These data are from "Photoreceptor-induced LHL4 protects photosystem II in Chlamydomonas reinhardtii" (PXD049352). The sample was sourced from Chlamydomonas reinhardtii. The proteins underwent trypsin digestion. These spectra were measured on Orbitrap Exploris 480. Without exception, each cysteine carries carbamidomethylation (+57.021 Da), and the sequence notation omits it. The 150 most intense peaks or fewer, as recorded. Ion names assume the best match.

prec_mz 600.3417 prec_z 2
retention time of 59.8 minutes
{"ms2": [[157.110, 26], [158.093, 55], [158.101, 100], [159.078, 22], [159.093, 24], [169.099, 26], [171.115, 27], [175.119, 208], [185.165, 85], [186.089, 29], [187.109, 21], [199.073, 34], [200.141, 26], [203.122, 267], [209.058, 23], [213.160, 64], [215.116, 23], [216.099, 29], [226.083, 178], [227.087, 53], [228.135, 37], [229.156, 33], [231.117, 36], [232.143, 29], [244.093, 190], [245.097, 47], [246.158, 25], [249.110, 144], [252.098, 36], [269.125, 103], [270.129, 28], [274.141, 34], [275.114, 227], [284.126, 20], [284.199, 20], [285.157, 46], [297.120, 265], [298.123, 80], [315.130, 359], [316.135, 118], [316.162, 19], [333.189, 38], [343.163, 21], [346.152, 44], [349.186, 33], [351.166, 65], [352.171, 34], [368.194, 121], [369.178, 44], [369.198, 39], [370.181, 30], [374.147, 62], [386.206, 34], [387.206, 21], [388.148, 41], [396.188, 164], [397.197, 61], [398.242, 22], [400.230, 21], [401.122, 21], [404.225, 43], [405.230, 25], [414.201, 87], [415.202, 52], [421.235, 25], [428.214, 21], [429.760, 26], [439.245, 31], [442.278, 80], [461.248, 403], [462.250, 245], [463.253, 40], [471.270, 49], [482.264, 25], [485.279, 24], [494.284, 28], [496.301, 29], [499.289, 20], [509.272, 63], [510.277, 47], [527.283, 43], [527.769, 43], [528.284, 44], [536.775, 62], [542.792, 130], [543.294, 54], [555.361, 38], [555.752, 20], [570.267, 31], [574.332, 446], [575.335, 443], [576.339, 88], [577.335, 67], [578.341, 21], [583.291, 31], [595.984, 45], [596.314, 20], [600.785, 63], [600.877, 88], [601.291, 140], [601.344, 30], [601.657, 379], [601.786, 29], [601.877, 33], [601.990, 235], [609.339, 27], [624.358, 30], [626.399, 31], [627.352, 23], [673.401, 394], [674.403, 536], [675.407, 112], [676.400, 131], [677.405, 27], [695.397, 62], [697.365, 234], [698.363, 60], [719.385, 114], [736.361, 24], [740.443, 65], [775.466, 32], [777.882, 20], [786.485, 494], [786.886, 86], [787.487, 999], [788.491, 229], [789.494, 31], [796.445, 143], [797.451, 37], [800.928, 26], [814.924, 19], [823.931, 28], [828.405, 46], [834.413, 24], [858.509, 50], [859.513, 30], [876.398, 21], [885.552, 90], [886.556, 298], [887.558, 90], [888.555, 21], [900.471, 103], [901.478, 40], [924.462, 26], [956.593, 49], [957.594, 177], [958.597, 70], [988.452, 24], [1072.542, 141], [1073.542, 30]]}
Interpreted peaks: y(1) (175.119), y(2) (232.143), y(3) (333.189), y(4) (404.225), y(5) (461.248), y(6) (574.332), y(7) (673.401), y(8) (786.485), y(9) (885.552), y(10) (956.593), b(2) (244.093), b(3) (315.130), b(4) (414.201), b(5) (527.283), y(1)-H2O (157.110), y(1)-NH3 (158.093), y(2)-NH3 (215.116), y(3)-NH3 (316.162), b(2)-H2O (226.083), b(3)-H2O (297.120), b(4)-H2O (396.188), b(5)-H2O (509.272), a(2) (216.099), a(4) (386.206), a(5) (499.289), int. AVL (284.199), int. NAV (285.157), int. NAVL (398.242), b(2)-H2O 13C (227.087), b(2) 13C (245.097), b(3)-H2O 13C (298.123), b(3) 13C (316.135), y(4) 13C (405.230), b(4) 13C (415.202), y(5) 13C (462.250), y(5) 13C2 (463.253)
Leading candidate: ENAVLVLGATGR (firm)
Calculated mass: 1198.6670 Da
Precursor mass error: +1.6 ppm
Intensity explained: 33%
Bond coverage: 10 of 11
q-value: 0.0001
From protein: NAD(P)-binding domain-containing protein (CHLRE_06g274650v5, A0A2K3DNJ3)
Residues: 104-115
Residues the ladder does not order: E1-N2